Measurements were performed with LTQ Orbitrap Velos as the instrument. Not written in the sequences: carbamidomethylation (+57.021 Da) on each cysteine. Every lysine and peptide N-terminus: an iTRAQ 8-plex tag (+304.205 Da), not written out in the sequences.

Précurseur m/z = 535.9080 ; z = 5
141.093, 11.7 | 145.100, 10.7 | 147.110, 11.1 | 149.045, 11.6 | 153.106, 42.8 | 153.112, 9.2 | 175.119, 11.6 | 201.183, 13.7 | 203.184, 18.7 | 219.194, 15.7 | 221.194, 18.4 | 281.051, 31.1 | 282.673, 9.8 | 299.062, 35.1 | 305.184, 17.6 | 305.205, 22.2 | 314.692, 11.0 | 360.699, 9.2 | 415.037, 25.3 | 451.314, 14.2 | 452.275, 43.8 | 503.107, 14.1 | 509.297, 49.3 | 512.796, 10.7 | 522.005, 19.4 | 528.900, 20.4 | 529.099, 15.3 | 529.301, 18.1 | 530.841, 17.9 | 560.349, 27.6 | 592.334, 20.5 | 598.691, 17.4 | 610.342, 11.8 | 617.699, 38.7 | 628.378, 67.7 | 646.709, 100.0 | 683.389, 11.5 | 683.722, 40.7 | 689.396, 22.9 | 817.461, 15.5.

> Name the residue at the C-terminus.
R (arginine).

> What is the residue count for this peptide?
17 residues in total.

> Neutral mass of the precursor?
Taking the proton mass 1.00728 off the m/z and then multiplying by 5 gives 2674.504 Da.

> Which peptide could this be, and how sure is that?
1. FGTQSGDDAKKPTALAR 0.99

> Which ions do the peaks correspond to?
175.12 -> y1; 314.69 -> y6++; 452.28 -> b1; 509.30 -> b2; 522.01 -> y9+++; 530.84 -> y7++; 560.35 -> y10+++; 592.33 -> b3-H2O; 598.69 -> y11+++; 610.34 -> b3; 617.70 -> y12+++; 628.38 -> y6; 646.71 -> y13+++; 683.39 -> b11+++; 689.40 -> y14+++